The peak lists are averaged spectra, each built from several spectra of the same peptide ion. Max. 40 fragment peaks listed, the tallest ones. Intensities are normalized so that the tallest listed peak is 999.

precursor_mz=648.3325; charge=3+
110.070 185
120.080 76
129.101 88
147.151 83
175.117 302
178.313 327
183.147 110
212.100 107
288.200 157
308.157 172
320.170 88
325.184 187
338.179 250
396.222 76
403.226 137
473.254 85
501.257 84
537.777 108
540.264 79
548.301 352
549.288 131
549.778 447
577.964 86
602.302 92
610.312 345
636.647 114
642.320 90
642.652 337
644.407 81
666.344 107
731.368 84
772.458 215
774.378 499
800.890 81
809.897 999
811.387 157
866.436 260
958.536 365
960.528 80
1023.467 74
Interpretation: NPIASEKEEGTRLDLDR, 99%
PTMs: none; Chemical formula: C80H135N25O31; Intensity explained: 54%; Protein match: Small ribosomal subunit protein bS16 (rpsP, P0A7T3); Protein's organism: Escherichia coli
Labelled peaks:
110.070 185 unknown
120.080 76 unknown
129.101 88 unknown
147.151 83 unknown
175.117 302 y1
178.313 327 unknown
183.147 110 unknown
212.100 107 b2
288.200 157 unknown
308.157 172 b3-NH3
320.170 88 unknown
325.184 187 b3
338.179 250 unknown
396.222 76 b4
403.226 137 y3
473.254 85 y8 2+
501.257 84 unknown
537.777 108 y9 2+
540.264 79 y14 3+
548.301 352 unknown
549.288 131 unknown
549.778 447 unknown
577.964 86 y15 3+
602.302 92 y10 2+
610.312 345 y16 3+
636.647 114 unknown
642.320 90 precursor-H2O 3+
642.652 337 precursor-NH3 3+
644.407 81 unknown
666.344 107 y11 2+
731.368 84 unknown
772.458 215 unknown
774.378 499 y13 2+
800.890 81 y14-H2O 2+
809.897 999 y14 2+
811.387 157 unknown
866.436 260 y15 2+
958.536 365 unknown
960.528 80 unknown
1023.467 74 unknown

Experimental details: The biological source of the sample is Escherichia coli. For these spectra the fragmentation method was HCD.